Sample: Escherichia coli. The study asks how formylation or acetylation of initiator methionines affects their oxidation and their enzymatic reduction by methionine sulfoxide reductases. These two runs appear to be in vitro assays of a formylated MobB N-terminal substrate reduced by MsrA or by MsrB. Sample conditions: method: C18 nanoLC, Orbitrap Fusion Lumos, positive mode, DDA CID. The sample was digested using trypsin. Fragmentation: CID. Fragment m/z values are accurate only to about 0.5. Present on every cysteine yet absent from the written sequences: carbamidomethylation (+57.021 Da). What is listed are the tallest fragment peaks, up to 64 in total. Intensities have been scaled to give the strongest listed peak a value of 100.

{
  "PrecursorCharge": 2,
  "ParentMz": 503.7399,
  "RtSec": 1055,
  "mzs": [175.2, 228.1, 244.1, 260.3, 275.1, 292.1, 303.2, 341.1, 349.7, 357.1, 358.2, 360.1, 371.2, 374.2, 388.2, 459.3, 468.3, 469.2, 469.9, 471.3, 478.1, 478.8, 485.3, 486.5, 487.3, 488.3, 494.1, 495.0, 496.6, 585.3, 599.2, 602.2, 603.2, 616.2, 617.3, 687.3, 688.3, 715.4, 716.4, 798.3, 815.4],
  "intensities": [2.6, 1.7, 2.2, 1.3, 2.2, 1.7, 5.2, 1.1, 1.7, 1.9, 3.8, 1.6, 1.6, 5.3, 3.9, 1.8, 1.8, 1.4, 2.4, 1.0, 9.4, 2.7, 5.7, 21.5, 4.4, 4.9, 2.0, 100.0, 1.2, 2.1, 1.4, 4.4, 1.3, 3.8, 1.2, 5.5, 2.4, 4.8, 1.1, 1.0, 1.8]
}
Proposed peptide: QM(diox)LNNAQR, 0.90
Modified residues: dioxidation on M2
Elemental formula: C38H67N15O15S
Backbone bonds with an ion: 6 of 7
Organism: Escherichia coli
Measured neutral mass: 1005.465 Da
Order not fixed by the main ion series: Q1-M2
What each peak is:
175.2 → y1
275.1 → b2-NH3
303.2 → y2
358.2 → y6++
374.2 → y3
388.2 → b3-NH3
488.3 → y4
495.0 → prec-H2O++
585.3 → y5-NH3
602.2 → y5
603.2 → y5 isotope
616.2 → b5-NH3
617.3 → b5-NH3 isotope
687.3 → b6-NH3
688.3 → b6-NH3 isotope
715.4 → y6
716.4 → y6 isotope